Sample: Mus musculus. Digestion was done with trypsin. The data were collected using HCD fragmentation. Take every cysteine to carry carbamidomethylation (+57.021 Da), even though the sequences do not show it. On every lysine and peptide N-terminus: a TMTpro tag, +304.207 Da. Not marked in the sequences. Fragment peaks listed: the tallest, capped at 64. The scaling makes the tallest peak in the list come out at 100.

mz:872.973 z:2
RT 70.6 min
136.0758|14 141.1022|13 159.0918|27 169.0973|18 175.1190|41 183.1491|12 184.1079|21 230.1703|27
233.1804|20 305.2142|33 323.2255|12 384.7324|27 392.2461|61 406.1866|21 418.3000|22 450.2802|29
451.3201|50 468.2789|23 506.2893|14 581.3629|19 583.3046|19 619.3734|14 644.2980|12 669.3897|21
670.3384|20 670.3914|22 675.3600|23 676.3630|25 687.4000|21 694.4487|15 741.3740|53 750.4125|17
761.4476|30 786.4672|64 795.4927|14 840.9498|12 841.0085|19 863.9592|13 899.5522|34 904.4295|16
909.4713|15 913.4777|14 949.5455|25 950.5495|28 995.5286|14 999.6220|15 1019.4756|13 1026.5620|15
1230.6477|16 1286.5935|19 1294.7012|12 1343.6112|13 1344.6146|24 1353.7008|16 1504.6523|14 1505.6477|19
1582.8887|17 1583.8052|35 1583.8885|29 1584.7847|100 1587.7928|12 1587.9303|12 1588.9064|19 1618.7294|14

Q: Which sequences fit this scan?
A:
1. SNIMYIVGQYPR (0.99)

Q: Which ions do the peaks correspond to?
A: 392.2461 (b1), 175.1190 (y1), 305.2142 (whole tag), 750.4125 (b4), 1353.7008 (y11), 1026.5620 (b6), 913.4777 (b5), 136.0758 (Y immonium), 619.3734 (b3), 506.2893 (b2), 995.5286 (y8), 863.9592 (p-18^2)

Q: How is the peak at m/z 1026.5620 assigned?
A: m/z 1026.5620: b6, the first 6 residues (SNIMYI), charge 1+.

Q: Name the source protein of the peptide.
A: Exportin-1 (Xpo1, Q6P5F9), residues 542 to 553.